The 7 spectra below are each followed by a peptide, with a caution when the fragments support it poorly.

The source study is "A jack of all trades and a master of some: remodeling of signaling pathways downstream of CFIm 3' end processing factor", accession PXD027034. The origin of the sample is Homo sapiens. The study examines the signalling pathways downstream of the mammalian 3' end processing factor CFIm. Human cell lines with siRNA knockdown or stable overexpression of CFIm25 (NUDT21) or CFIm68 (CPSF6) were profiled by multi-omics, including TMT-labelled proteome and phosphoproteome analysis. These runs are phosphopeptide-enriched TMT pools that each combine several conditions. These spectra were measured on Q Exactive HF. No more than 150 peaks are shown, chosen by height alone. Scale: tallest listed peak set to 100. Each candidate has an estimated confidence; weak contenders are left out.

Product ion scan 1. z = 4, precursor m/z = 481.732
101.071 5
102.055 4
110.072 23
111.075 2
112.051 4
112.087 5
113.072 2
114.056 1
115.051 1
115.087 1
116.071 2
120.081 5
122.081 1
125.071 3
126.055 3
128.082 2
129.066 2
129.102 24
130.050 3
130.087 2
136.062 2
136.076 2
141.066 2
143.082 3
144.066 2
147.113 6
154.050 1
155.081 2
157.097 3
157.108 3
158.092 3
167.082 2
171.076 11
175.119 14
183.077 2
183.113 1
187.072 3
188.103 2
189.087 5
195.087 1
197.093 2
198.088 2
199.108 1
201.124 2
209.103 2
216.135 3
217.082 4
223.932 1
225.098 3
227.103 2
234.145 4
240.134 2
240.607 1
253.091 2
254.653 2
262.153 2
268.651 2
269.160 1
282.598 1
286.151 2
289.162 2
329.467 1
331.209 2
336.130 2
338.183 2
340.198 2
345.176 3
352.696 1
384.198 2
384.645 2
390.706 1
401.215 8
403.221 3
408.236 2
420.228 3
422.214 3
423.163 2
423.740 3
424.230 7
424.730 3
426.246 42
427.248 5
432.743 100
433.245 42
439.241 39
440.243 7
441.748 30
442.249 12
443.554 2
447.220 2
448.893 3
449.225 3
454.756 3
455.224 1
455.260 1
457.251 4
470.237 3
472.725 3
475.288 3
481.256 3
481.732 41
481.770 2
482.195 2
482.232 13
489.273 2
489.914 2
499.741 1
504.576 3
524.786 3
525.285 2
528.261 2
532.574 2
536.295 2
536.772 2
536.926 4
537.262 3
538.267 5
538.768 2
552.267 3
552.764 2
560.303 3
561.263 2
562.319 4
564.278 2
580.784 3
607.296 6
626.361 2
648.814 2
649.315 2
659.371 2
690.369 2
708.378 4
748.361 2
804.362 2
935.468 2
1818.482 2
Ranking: unassigned
Neutral mass: 1922.899 Da

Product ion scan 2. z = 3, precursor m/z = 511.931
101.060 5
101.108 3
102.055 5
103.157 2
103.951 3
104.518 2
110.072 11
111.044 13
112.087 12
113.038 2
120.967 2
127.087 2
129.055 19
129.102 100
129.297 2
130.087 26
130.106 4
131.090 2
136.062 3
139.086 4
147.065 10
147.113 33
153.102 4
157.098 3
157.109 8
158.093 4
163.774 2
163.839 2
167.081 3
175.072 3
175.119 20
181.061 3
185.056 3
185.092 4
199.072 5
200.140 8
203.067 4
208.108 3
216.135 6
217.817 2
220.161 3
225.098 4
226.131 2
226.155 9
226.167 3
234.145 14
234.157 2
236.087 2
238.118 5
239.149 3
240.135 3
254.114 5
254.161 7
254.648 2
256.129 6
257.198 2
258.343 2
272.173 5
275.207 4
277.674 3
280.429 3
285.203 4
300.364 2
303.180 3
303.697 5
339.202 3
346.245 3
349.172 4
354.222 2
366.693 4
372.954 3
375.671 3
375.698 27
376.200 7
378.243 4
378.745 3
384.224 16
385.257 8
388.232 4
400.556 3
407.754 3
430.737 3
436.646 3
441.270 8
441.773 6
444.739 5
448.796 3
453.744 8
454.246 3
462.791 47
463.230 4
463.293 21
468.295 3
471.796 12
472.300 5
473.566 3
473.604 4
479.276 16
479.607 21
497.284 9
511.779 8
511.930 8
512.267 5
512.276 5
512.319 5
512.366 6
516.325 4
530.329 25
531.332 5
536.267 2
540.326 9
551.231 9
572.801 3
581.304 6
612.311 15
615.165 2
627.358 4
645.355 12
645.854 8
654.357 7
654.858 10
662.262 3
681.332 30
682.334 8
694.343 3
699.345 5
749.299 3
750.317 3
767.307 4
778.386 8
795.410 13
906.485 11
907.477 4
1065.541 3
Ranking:
* RPATADS(ph)PKPSAKK (99%)
Matched intensity: 44% | Organism: Homo sapiens | Neutral mass: 1532.771 Da
Peak assignments:
y1-H2O: 129.102
y1: 147.113
b7-H3PO4: 681.332
y1-NH3: 130.087
y5: 530.329
precursor-H3PO4^3+ iso1: 479.607
KPSA internal: 384.224
precursor-H3PO4^3+: 479.276
b6: 612.311
immonium R-NH3: 112.087
b13-H3PO4^2+: 645.355
b9-H3PO4: 906.485
b5: 497.284
b7-H3PO4 iso1: 682.334
precursor^3+: 511.930
b13-H3PO4^2+ iso1: 645.854
b9-H3PO4^2+: 453.744
b8-H3PO4: 778.386
b2: 254.161
b12-H3PO4^2+: 581.304
PSA internal: 256.129
PSA-H2O internal: 238.118
precursor^3+ iso1: 512.267
y5 iso1: 531.332
y1-H2O iso1: 130.106
y2: 275.207
y7^2+: 378.243
b9-H3PO4 iso1: 907.477
b13^2+: 694.343
y7^2+ iso1: 378.745
y3: 346.245
immonium K: 101.108
a2: 226.167
b9-H3PO4^2+ iso1: 454.246
y2-H2O: 257.198
y1-NH3 iso1: 131.090

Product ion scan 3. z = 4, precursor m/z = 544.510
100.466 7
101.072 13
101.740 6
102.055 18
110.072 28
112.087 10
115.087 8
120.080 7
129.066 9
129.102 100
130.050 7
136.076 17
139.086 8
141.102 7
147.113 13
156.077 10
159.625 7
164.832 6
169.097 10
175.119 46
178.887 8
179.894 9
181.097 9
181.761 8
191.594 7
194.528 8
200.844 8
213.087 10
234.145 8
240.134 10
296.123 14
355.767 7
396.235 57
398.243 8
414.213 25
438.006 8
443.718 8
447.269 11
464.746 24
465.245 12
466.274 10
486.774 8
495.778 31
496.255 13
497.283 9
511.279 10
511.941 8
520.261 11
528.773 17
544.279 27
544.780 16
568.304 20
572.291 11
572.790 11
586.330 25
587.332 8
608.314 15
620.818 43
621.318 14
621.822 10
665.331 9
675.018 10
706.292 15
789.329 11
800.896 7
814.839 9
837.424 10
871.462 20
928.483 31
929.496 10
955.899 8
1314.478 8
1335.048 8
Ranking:
* RGS(ph)LPDTQPSQGPSTPKGER (99%)
Matched intensity: 47% | Organism: Homo sapiens | Neutral mass: 2174.011 Da
Peak assignments:
b4-H3PO4: 396.235
y1: 175.119
y12^2+: 620.818
y9: 928.483
y5: 586.330
y12^3+: 414.213
y9^2+: 464.746
PSTPKG internal: 568.304
y8: 871.462
immonium E: 102.055
y10^2+: 528.773
b6: 706.292
b6-H3PO4: 608.314
y12^2+ iso1: 621.318
immonium Q: 101.072
y9^2+ iso1: 465.245
y10-NH3^2+: 520.261
b7-H2O: 789.329
y11^2+ iso1: 572.790
y11^2+: 572.291
y9 iso1: 929.496
immonium R-NH3: 112.087
y12^2+ iso2: 621.822
b8-H3PO4: 837.424
PD internal: 213.087
y3^2+: 181.097
y5 iso1: 587.332

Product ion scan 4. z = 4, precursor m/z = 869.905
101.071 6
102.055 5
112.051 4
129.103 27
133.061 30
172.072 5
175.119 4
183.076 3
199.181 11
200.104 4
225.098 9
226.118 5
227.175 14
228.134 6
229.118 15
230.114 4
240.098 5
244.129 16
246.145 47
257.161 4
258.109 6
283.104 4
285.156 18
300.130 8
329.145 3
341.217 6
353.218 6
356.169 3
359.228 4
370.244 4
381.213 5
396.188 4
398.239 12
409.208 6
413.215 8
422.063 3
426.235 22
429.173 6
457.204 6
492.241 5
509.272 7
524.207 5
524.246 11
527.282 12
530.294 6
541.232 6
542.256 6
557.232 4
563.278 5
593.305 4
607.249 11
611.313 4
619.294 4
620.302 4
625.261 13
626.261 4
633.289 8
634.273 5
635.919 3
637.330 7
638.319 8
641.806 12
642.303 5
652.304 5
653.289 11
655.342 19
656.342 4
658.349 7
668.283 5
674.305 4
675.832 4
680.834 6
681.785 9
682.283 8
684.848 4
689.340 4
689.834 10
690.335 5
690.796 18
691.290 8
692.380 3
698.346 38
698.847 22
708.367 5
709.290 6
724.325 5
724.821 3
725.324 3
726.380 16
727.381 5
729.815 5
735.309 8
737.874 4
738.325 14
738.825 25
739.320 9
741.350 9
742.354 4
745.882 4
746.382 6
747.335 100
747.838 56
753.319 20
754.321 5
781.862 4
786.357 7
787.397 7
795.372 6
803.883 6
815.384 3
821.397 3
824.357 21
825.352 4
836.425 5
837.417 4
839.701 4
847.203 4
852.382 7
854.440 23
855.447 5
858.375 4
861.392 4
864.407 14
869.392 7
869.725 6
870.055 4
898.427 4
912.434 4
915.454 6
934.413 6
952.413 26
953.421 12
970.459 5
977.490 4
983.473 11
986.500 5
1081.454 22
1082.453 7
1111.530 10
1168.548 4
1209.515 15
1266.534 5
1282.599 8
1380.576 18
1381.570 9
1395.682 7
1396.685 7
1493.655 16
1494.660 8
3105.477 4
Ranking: none found
Neutral mass: 3475.591 Da

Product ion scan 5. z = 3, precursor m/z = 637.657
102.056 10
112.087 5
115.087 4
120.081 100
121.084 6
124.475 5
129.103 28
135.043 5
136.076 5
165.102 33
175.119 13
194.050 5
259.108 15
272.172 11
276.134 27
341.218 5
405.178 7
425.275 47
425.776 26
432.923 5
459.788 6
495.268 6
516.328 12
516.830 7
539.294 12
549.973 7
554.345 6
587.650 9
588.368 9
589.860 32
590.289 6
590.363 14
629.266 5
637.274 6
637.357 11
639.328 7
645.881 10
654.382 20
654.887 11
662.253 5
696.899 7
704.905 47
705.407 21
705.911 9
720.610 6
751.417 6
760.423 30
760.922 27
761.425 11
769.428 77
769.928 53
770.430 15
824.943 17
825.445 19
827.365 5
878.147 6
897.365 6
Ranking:
* FQETEFLS(ph)PPRKVPR (99%)
Matched intensity: 64% | Organism: Homo sapiens | Neutral mass: 1909.949 Da
Peak assignments:
immonium F: 120.081
y13-H3PO4^2+: 769.428
y13-H3PO4^2+ iso1: 769.928
y12-H3PO4^2+: 704.905
y7^2+: 425.275
y10-H3PO4^2+: 589.860
b2: 276.134
y7^2+ iso1: 425.776
y12-H3PO4^2+ iso1: 705.407
y11-H3PO4^2+: 654.382
b2-NH3: 259.108
y13-H3PO4^2+ iso2: 770.430
y10-H3PO4^2+ iso1: 590.363
y1: 175.119
y9-H3PO4^2+: 516.328
y11-H3PO4^2+ iso1: 654.887
y2: 272.172
immonium E: 102.056
y12-H3PO4^2+ iso2: 705.911
b3: 405.178
y9-H3PO4^2+ iso1: 516.830
y8-H3PO4^2+: 459.788
immonium F iso1: 121.084
immonium R-NH3: 112.087

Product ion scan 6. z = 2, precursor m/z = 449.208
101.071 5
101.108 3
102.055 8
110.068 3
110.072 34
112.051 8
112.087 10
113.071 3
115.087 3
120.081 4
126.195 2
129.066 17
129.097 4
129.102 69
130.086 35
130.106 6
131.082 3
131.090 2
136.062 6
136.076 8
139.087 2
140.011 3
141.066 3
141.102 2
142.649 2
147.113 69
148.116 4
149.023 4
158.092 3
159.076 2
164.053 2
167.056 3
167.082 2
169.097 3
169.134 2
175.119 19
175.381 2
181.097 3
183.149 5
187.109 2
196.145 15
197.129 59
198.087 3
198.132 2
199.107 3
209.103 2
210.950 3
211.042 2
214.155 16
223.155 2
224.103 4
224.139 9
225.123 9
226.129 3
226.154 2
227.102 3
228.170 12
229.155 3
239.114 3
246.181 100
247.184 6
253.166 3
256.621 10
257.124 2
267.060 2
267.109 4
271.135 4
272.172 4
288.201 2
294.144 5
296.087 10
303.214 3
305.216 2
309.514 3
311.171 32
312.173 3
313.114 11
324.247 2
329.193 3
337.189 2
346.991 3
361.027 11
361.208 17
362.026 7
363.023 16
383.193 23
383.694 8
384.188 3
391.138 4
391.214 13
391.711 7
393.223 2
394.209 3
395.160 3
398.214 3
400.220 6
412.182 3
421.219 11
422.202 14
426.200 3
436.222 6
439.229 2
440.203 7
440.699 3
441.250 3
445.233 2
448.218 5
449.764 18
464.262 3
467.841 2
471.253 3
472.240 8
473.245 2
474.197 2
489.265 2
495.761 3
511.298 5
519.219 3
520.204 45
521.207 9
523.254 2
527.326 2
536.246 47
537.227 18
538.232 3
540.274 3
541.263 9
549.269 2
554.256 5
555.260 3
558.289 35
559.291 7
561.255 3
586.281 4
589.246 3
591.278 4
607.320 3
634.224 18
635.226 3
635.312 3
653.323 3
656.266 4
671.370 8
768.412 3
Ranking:
* QIS(ph)QDVK (99%)
Matched intensity: 43% | Organism: Homo sapiens | Neutral mass: 896.401 Da
Peak assignments:
y2: 246.181
y1: 147.113
y1-H2O: 129.102
y5-H3PO4: 558.289
y1-NH3: 130.086
b3-H3PO4: 311.171
b5-H2O: 634.224
y3: 361.208
a2: 214.155
y2-H2O: 228.170
b2-H2O: 224.139
b2-NH3: 225.123
y4-NH3: 472.240
y6-H3PO4: 671.370
precursor-H2O^2+: 440.203
y5-H3PO4 iso1: 559.291
y1-H2O iso1: 130.106
precursor-H3PO4^2+: 400.220
y2 iso1: 247.184
a1: 101.071
b5-H3PO4: 554.256
y5: 656.266
y1 iso1: 148.116
b3-H2O: 391.138
b3-H3PO4 iso1: 312.173
y2-NH3: 229.155
b6-H3PO4: 653.323
b2-NH3 iso1: 226.129
b5-H3PO4 iso1: 555.260
immonium K: 101.108
b5-H2O iso1: 635.226
y4-H2O: 471.253
precursor-NH3^2+: 440.699
y4: 489.265
b4-H3PO4: 439.229
y1-NH3 iso1: 131.090
y4-NH3 iso1: 473.245

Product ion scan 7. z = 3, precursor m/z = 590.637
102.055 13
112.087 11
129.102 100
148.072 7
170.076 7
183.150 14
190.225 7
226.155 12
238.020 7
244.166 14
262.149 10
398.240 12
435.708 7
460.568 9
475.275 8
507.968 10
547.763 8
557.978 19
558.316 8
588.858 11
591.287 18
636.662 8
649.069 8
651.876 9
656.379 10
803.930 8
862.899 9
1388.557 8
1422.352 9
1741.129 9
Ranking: no confident match
Neutral mass: 1768.889 Da